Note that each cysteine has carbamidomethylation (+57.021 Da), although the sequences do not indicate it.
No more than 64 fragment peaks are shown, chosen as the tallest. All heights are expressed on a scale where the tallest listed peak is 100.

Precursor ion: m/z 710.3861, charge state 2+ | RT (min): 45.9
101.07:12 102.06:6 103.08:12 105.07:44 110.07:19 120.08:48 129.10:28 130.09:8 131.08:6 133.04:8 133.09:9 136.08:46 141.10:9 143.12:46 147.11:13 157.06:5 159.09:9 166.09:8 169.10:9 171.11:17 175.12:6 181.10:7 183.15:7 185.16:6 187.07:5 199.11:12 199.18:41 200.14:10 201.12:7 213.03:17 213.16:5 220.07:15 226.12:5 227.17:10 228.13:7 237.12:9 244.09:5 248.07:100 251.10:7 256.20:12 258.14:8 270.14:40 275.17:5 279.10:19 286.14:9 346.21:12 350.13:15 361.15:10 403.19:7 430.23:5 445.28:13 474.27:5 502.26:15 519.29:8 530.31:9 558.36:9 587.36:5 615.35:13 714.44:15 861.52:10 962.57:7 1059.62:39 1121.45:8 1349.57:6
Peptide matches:
- SCLPTFGVIVAQK | confident
Elemental formula: C64H106N16O18S
Mass error: -1.1 ppm
Matched intensity: 41%
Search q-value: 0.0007
Neutral mass: 1418.758 Da
Order taken from the database: S1-C2, F6-V8
Assigned peaks: Imm-Q 101.07 | Imm-F 120.08 | y1-H2O 129.10 | y1-NH3 130.09 | Imm-C(cam) 133.04 | y1 147.11 | a2 220.07 | b2 248.07 | y2-NH3 258.14 | y2 275.17 | y3 346.21 | b3 361.15 | internal PTFG 403.19 | y4 445.28 | internal PTFGV 502.26 | y10(2+) 530.31 | y5 558.36 | internal PTFGVI 615.35 | y8 861.52 | y9 962.57 | y10 1059.62

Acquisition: Sample details: material: liver. Digestion: trypsin. MS/MS fragmentation: HCD.